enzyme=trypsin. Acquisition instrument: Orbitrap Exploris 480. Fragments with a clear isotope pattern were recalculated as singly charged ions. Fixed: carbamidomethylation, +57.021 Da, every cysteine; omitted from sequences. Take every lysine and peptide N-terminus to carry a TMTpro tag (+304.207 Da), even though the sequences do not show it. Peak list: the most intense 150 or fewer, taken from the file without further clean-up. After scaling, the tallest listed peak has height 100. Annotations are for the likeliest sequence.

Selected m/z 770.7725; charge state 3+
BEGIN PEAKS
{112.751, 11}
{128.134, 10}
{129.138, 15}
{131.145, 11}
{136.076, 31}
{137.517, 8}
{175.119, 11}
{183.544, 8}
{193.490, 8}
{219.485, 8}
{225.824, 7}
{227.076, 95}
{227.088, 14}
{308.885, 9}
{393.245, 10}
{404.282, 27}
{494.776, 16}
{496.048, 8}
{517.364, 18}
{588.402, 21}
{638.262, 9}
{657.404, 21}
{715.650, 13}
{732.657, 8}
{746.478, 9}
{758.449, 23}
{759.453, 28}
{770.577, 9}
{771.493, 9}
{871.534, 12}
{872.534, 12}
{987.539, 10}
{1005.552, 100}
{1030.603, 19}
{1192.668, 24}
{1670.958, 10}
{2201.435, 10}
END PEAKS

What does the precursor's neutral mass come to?
The neutral mass is 2309.296 Da, from (m/z − 1.00728) × 3.

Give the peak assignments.
175.119 y1 | 657.404 y7 | 758.449 y8 | 871.534 y9 | 1192.668 y12 | 404.282 b1 | 517.364 b2 | 588.402 b3 | 746.478 b5 | 1005.552 b8 | 987.539 b8-H2O | 136.076 immonium Y | 128.134 reporter ion | 129.138 reporter ion | 131.145 reporter ion | 872.534 y9 isotope

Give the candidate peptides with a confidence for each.
#1 VIAGTGSDIYSAITGAIGALR (prob. 0.99)

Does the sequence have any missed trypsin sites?
None were missed.

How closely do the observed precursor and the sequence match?
From the calculated m/z, 770.7711, an error of +1.8 ppm follows.

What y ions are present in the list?
y1, y7, y8, y9 and y12.